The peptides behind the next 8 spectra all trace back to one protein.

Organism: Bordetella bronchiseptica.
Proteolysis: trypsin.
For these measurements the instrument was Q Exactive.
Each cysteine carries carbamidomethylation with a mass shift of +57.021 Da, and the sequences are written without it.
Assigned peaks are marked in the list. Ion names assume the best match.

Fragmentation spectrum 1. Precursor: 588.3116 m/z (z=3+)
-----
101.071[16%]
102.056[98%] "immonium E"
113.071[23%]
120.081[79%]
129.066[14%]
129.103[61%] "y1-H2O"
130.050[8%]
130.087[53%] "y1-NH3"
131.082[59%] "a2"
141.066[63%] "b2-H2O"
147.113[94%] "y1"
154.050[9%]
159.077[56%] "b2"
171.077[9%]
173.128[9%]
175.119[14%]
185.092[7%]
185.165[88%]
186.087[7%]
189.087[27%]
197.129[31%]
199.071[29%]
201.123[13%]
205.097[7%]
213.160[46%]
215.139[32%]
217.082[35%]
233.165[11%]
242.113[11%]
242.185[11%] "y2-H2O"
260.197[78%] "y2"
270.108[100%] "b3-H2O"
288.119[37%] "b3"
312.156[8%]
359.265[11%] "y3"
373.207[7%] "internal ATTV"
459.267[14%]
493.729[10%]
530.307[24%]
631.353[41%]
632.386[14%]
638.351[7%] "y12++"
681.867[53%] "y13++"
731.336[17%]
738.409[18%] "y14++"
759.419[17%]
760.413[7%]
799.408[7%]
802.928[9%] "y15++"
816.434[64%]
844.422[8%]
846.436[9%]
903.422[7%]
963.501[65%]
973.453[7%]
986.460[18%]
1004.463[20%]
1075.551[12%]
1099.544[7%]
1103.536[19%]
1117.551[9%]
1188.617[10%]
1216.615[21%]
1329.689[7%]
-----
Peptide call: ASEISSGRVEDATTVLK [confident, 99%]
Another precursor seems to contribute: VLFGQTAANVR [z=2] - y1 175.119, b2 213.160, y4 459.267, y5 530.307, y6 631.353, y8 816.434, y9 963.501

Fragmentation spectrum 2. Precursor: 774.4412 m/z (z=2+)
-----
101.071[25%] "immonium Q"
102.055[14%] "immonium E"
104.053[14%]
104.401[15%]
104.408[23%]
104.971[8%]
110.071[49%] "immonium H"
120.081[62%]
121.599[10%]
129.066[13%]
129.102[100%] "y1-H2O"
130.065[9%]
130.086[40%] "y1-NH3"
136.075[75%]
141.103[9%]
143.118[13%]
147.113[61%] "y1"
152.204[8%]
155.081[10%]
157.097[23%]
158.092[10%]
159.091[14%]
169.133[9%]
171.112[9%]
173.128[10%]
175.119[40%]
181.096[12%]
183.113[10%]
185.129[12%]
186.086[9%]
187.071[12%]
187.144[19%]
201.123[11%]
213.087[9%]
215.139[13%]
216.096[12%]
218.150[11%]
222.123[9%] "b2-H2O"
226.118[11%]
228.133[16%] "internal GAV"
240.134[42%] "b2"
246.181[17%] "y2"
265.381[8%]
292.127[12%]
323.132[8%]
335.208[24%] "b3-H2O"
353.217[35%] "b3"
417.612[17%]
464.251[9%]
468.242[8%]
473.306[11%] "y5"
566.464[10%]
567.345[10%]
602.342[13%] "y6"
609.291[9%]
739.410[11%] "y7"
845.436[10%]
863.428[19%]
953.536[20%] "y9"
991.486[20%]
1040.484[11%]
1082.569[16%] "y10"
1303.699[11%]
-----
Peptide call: (pyro)-QKLLETLHEGAVVK [confident, 99%]

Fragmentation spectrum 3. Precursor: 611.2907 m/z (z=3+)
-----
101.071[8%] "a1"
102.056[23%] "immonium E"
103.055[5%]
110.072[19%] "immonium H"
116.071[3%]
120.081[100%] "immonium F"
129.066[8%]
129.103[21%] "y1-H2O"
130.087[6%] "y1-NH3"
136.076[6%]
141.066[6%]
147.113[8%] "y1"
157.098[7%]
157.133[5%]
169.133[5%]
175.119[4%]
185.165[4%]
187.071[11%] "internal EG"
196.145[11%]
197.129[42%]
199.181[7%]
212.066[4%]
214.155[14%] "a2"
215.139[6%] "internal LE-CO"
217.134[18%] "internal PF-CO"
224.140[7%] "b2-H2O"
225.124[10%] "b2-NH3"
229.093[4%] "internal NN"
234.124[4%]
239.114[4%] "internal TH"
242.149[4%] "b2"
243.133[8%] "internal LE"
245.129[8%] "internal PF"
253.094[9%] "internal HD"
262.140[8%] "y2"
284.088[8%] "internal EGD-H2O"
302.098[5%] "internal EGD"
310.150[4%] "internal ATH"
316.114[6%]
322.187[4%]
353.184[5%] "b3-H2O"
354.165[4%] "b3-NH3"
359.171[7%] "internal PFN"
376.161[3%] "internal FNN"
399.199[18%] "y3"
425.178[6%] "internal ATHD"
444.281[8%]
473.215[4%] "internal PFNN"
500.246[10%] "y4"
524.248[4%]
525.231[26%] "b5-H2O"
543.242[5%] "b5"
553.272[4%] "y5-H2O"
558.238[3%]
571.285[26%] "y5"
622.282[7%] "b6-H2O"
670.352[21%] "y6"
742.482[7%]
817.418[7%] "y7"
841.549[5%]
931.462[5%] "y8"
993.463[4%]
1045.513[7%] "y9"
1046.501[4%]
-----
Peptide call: QLEGDPFNNFVATHDK [confident, 99%]

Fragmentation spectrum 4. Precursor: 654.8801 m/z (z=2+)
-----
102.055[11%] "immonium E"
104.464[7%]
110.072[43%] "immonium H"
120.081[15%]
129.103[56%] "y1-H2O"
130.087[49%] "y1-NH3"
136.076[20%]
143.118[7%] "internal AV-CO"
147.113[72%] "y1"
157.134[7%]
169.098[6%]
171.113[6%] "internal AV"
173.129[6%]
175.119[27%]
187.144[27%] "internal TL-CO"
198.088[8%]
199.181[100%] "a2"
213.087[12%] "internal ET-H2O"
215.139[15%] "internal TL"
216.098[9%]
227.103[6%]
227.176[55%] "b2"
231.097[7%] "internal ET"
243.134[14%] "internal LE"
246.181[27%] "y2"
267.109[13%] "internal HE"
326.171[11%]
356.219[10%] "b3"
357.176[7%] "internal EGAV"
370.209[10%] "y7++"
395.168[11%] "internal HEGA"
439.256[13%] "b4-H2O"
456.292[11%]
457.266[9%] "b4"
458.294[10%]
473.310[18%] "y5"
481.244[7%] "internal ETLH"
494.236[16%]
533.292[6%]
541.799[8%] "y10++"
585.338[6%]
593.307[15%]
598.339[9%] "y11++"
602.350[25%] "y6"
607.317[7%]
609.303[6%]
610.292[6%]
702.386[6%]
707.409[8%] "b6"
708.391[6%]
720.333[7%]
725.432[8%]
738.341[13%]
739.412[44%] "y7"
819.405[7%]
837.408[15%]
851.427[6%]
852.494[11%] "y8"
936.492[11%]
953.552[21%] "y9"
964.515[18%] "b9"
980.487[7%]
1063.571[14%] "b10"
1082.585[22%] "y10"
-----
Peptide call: LLETLHEGAVVK [confident, 99%]

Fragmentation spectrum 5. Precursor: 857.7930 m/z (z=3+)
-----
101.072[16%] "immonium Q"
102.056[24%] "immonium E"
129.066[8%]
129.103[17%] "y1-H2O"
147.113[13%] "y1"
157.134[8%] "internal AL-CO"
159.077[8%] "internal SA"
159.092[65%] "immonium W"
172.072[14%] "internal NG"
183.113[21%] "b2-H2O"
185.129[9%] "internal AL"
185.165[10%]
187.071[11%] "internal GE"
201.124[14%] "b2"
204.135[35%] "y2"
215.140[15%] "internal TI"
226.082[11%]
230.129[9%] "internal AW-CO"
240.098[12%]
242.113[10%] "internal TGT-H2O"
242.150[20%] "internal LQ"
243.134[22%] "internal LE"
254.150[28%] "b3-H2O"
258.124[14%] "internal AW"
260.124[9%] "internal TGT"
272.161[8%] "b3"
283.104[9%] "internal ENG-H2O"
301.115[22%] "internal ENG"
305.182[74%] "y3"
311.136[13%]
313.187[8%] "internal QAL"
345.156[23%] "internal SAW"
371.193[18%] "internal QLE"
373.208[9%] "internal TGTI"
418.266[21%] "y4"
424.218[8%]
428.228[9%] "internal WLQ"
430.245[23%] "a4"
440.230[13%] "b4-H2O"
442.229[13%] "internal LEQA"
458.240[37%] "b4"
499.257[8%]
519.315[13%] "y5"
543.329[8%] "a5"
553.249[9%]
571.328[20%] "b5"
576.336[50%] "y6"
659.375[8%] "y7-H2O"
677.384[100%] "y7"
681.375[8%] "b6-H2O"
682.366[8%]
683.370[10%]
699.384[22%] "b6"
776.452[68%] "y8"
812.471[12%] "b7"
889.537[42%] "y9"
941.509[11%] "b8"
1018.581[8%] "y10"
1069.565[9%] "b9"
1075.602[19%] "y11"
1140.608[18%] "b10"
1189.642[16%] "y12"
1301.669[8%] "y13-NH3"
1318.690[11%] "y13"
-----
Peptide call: LSAWLQLEQALENGELVTGTITGK [confident, 99%]

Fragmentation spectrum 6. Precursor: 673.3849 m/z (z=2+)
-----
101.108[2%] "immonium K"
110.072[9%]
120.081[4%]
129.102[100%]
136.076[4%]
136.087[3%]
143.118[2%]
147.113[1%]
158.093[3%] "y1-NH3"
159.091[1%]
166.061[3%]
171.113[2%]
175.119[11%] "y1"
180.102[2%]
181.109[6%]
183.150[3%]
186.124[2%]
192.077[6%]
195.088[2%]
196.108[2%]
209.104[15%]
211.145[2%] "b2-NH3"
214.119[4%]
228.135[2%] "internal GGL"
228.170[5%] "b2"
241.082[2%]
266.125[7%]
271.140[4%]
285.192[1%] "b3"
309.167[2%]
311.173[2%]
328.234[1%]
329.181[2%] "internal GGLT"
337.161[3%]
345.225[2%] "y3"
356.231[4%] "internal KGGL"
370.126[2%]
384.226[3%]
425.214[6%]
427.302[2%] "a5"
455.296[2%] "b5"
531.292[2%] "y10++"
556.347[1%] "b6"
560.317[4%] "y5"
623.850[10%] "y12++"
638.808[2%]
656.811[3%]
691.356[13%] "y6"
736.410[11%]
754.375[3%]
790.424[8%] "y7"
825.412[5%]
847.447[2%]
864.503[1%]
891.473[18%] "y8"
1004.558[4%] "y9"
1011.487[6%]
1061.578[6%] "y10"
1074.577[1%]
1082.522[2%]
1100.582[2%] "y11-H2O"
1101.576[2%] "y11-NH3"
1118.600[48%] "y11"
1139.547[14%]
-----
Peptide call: VKGGLTVMTNGIR [confident, 99%]
Another precursor seems to contribute: AHGAWATIDYSR [z=2] - b2 209.104, b3 266.125, b4 337.161, y3 425.214, y6 754.375, y7 825.412, y8 1011.487, y9 1082.522, y10 1139.547

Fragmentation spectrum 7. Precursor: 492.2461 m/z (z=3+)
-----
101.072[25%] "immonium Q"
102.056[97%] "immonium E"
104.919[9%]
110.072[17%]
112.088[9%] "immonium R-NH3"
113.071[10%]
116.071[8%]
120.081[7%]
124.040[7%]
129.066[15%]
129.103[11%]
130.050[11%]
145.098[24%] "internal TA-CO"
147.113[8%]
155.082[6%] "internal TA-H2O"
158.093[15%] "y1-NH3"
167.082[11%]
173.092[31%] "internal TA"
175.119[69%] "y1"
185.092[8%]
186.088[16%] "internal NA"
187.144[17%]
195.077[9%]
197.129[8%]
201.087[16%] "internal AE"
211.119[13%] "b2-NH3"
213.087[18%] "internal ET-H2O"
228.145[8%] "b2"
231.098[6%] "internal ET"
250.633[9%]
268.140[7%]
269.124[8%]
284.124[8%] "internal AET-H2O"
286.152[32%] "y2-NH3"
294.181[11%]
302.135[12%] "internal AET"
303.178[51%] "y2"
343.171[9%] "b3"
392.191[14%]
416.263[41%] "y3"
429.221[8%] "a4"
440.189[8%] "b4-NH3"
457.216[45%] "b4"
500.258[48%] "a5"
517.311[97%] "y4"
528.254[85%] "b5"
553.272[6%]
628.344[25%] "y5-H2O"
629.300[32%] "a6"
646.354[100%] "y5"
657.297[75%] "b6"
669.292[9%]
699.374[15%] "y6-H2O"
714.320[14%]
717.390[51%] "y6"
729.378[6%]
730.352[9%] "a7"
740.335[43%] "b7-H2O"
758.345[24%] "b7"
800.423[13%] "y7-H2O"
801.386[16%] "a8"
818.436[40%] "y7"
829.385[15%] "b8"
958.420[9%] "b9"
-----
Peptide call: ARDNAETAETIQR [confident, 99%]

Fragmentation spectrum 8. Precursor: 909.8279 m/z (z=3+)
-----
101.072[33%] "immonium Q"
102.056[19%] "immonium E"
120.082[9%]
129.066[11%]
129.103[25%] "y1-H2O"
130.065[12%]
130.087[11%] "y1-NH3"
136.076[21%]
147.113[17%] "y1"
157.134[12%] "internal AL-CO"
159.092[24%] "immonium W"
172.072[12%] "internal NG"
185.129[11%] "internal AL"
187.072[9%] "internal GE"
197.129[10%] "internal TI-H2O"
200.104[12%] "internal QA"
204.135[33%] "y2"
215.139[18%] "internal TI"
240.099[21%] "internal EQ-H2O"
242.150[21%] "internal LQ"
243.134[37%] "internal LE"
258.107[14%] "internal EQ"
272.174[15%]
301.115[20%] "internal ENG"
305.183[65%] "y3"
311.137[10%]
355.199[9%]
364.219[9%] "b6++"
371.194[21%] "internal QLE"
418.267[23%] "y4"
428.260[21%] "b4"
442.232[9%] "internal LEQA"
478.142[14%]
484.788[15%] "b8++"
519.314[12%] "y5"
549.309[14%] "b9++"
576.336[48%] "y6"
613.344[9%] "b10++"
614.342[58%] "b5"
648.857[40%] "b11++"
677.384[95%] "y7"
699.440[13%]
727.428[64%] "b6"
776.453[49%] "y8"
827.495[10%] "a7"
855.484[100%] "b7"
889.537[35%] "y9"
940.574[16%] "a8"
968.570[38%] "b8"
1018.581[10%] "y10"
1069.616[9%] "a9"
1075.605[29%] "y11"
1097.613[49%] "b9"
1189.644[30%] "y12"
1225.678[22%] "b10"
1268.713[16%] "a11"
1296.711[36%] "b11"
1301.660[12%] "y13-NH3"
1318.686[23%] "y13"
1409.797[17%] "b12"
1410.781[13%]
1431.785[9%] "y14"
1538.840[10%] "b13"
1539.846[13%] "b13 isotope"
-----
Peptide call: RLSAWLQLEQALENGELVTGTITGK [confident, 99%]

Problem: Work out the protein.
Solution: 30S ribosomal protein S1 (rpsA, A0ABR4RBB5).

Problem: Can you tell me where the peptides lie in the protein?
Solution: RLSAWLQLEQALENGELVTGTITGK (101-125), LSAWLQLEQALENGELVTGTITGK (102-125), VKGGLTVMTNGIR (126-138), QKLLETLHEGAVVK (193-206), LLETLHEGAVVK (195-206), QLEGDPFNNFVATHDK (445-460), ASEISSGRVEDATTVLK (490-506), ARDNAETAETIQR (531-543).

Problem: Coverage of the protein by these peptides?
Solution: The covered part amounts to 98 of 571 residues (17%).